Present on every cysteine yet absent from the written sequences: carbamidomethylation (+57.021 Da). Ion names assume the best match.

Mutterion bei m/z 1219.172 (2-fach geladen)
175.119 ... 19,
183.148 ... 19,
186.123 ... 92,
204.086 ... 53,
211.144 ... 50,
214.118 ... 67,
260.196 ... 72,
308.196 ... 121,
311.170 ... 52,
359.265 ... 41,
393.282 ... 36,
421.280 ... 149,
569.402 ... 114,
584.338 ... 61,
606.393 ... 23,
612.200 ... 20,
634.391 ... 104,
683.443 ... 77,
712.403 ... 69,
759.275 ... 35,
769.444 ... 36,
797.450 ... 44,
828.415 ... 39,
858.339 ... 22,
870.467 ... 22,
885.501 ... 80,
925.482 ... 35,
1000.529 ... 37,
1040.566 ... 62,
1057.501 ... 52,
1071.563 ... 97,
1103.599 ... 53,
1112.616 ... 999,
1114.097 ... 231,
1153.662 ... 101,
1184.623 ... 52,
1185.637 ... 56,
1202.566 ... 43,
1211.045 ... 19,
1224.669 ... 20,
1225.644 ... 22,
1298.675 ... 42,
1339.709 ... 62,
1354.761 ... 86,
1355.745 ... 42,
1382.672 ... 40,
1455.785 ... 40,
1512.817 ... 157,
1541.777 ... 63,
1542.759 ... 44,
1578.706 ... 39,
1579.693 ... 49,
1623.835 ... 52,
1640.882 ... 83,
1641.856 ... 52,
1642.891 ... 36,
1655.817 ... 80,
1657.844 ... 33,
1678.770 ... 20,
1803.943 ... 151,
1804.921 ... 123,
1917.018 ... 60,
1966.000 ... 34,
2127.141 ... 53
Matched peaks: 260.196 -> y2+ +LK, 359.265 -> y3+ +V, 569.402 -> y5+ +PL, 683.443 -> y6+ +N, 885.501 -> y8+ +SD, 1000.529 -> y9+ +D, 1071.563 -> y10+ +A, 1354.761 -> y13+ +GLI, 1455.785 -> y14+ +T, 1512.817 -> y15+ +G, 1640.882 -> y16+ +Q, 1803.943 -> y17+ +Y, 1917.018 -> y18+ +L, 2127.141 -> y20+ +PL, 1112.616 -> y21++ +P, 214.118 -> b2+ +NV, 311.170 -> b3+ +P, 634.391 -> b6+ +PLL, 797.450 -> b7+ +Y, 1966.000 -> b19+, 1623.835 -> y16-NH3+, 1103.599 -> y21-H2O++, 186.123 -> a2+, 606.393 -> a6+, 183.148 -> int. PL-CO, 211.144 -> int. PL, 308.196 -> int. PPL, 421.280 -> int. PPLL, 712.403 -> int. PPLLYQ
Best candidate: NVPPLLYQGTGLIADSDNPLVLK
Confidence: 0.99
Not ruled out: nothing close
Modified residues: none; Theoretical neutral mass: 2436.3264 Da; Explained intensity: 64%; Backbone bonds with an ion: 16 of 22; Protein's organism: Nasonia vitripennis; Order taken from the database: N1-V2, P4-L5, G11-I13, S16-D17, L22-K23

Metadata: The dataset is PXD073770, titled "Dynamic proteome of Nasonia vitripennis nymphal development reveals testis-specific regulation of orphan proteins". Taxonomy: Nasonia vitripennis. The proteins had been digested by trypsin. Acquisition was done on Q Exactive HF.